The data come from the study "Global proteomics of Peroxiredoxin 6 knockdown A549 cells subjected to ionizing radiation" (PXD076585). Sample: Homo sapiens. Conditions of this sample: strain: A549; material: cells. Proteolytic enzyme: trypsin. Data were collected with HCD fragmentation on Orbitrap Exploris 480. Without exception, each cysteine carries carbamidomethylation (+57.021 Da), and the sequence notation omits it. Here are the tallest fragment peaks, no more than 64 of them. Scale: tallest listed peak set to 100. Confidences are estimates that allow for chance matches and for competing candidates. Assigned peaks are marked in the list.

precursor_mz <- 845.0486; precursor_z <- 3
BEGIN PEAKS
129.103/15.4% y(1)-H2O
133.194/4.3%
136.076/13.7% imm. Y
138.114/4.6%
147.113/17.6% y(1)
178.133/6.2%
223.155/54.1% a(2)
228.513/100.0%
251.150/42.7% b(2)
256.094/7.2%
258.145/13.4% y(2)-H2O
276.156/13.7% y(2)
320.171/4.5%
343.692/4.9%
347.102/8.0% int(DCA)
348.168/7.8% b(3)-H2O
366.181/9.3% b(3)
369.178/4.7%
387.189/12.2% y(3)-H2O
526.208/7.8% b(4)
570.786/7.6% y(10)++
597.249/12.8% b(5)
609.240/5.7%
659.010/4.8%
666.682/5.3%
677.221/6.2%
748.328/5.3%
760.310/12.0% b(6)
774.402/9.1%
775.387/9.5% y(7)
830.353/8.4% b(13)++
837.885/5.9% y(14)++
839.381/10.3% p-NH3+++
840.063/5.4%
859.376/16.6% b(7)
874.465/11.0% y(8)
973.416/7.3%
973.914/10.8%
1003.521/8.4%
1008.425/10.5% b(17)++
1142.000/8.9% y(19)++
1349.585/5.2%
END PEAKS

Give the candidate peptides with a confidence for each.
HIDCAYVYQNEHEVGEAIQ(deam)EK 85% / something unlisted 15%

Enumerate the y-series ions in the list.
y1, y2, y7, y8, y10, y14 and y19.

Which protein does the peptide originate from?
Aldo-keto reductase family 1 member B10 (AKR1B10, O60218), residues 42 to 62.